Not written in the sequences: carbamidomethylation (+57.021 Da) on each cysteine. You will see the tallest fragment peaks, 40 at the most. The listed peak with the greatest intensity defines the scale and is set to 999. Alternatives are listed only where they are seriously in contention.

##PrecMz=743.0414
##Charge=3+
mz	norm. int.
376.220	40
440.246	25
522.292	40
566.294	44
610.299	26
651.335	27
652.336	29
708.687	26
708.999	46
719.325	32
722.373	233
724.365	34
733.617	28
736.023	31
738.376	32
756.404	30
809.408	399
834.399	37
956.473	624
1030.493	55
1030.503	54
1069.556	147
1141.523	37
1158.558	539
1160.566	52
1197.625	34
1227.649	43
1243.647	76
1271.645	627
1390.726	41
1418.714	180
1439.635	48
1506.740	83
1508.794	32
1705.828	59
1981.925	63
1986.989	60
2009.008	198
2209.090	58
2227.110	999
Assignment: AFYEHAPK[hydroxyisobutyryl]QIFSAEFEVK
Certainty: 90%
Chemical formula: C106H151N23O30 | Monoisotopic mass: 2226.0997 Da | Bond coverage: 10 of 17 | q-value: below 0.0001 | Protein's organism: Mus musculus | Precursor neutral mass: 2226.102 Da | Residues the ladder does not order: A1-F2, Y3-A6, P7-K8, F15-E16, V17-K18
Explained peaks: 522.292 is y4; 651.335 is y5; 722.373 is y6; 809.408 is y7; 956.473 is y8; 1069.556 is y9; 1197.625 is y10; 1508.794 is y12; 2009.008 is y16; 719.325 is b6; 1030.503 is b8; 1158.558 is b9; 1271.645 is b10; 1418.714 is b11; 1705.828 is b14; 1981.925 is b16; 1141.523 is b9-NH3; 1243.647 is a10; 1390.726 is a11; 2227.110 is p

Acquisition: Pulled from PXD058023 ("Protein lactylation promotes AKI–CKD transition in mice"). organism=Mus musculus. The sample: material: kidney. Proteins were subjected to digestion with trypsin. The instrument in this experiment was timsTOF Pro. These are deconvoluted peaks, so an ion of higher charge, the precursor included, can appear at its 1+ m/z.